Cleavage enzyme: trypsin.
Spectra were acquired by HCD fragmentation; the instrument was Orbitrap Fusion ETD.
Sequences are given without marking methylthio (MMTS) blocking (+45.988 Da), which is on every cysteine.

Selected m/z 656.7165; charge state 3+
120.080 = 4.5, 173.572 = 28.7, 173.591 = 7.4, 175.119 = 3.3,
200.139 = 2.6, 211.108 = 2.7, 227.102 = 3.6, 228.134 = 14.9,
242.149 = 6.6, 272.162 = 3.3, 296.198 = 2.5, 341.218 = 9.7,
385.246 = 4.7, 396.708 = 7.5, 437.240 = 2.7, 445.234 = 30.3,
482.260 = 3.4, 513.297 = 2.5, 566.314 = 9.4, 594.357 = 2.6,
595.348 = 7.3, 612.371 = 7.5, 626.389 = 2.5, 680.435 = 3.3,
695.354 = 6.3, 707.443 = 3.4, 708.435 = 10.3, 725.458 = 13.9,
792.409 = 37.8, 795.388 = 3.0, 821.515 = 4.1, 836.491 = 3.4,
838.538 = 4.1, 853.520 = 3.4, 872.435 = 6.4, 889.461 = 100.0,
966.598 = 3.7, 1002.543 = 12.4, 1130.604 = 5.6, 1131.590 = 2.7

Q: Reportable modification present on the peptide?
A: No.

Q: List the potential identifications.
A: {"LNLLTGLLQLPPELMFR": 0.99}

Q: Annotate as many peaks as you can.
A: y(7) = 889.461 | y(6) = 792.409 | y(7)++ = 445.234 | b(2) = 228.134 | b(7) = 725.458 | y(8) = 1002.543 | b(7)-NH3 = 708.435 | b(3) = 341.218 | y(4) = 566.314 | y(6)++ = 396.708 | b(6) = 612.371 | b(6)-NH3 = 595.348 | int(LQ) = 242.149 | y(7)-NH3 = 872.435 | y(5) = 695.354 | y(9) = 1130.604 | int(LLTG) = 385.246 | F immonium = 120.080 | b(8)-NH3 = 821.515 | b(8) = 838.538 | b(9) = 966.598 | int(PE) = 227.102 | b(7)-H2O = 707.443 | y(1) = 175.119 | int(LTG) = 272.162 | int(LPPE) = 437.240 | b(2)-NH3 = 211.108 | a(2) = 200.139 | b(6)-H2O = 594.357

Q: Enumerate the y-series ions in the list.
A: y1, y4, y5, y6, y7, y8 and y9.

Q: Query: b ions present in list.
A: b2, b3, b6, b7, b8 and b9.